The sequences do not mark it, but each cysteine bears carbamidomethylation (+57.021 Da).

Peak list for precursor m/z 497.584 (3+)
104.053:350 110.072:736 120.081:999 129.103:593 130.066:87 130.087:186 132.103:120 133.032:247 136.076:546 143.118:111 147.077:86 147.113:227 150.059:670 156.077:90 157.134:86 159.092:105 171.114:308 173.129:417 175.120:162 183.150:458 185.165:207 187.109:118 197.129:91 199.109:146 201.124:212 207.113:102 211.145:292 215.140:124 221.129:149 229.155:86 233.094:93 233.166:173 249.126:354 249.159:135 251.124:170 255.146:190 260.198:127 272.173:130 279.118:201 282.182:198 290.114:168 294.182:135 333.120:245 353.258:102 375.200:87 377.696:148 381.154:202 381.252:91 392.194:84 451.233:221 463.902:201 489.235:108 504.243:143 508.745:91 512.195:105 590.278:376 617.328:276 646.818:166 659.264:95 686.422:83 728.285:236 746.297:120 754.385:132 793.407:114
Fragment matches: 147.113 (y1 +K), 375.200 (y4 +NGG), 504.243 (y5 +E), 617.328 (y6 +L), 754.385 (y7 +H), 377.696 (y7^2), 451.233 (y8^2 +F), 508.745 (y9^2 +D), 646.818 (y11^2 +LY), 463.902 (y12^3 +P), 199.109 (b2 +TP), 590.278 (b5 +LYD), 129.103 (y1-H2O), 130.087 (y1-NH3), 187.109 (y2-NH3), 294.182 (b3-H2O), 171.114 (a2), 489.235 (int PLYD), 110.072 (immonium H), 120.081 (immonium F), 136.076 (immonium Y)
Shortlist:
- TPLYDFHLENGGK (prob. 99%)
PTMs: none; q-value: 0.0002; From protein: Aminomethyltransferase (NEMVEDRAFT_v1g137645, A7SY95); Precursor neutral mass: 1489.730 Da

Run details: Derived from Nematostella vectensis. Recorded for this sample: material: whole polyps (3 females pooled); strain: North Carolina population; treatment: control (20 °C, normal conditions). The digest was prepared with trypsin. Tandem mass spectra were obtained on Q Exactive by means of HCD fragmentation.